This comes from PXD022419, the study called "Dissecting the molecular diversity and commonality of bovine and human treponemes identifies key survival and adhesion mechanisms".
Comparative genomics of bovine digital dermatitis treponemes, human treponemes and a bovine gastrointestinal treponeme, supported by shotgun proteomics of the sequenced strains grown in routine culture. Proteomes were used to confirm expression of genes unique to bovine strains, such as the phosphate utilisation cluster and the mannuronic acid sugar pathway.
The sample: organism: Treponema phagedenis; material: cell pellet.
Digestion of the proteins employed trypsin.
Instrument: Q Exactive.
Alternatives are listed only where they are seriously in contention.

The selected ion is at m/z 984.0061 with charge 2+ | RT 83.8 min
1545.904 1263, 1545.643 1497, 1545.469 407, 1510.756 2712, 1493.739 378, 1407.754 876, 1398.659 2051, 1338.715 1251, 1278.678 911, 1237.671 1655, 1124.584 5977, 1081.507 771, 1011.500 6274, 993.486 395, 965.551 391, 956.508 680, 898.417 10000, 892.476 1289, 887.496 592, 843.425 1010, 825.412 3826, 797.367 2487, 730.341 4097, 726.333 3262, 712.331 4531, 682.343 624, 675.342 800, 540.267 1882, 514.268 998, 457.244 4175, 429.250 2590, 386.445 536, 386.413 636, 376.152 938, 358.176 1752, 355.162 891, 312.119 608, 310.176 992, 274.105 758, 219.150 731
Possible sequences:
1. [Gln->pyro-Glu]-QVFVGDTLLITAGETEYK (very high, 99%)
PTMs: cyclisation to pyroglutamate on the N-terminus | Molecular formula: C90H139N19O30 | Theoretical neutral mass: 1965.9935 Da | Precursor mass error: +2.1 ppm | Share of listed intensity explained: 80% | Bond coverage: 12 of 17 | Source protein: Helix-turn-helix domain-containing protein (FUT82_16235, A0A0B7H1F1) | Neutral mass: 1965.998 Da | Order taken from the database: Q1-F3, G13-E14, T15-E16, Y17-K18
Peak identities: int. GDT = 274.105, y2+ = 310.176, b3+ = 358.176, a4+ = 429.250, b4+ = 457.244, b5+ = 514.268, y4+ = 540.267, b7-H2O+ = 712.331, y6+ = 726.333, b7+ = 730.341, y7+ = 797.367, b8-H2O+ = 825.412, b8+ = 843.425, y8+ = 898.417, b9+ = 956.508, y9-H2O+ = 993.486, y9+ = 1011.500, y10+ = 1124.584, y11+ = 1237.671, y12+ = 1338.715, y14-NH3+ = 1493.739, y14+ = 1510.756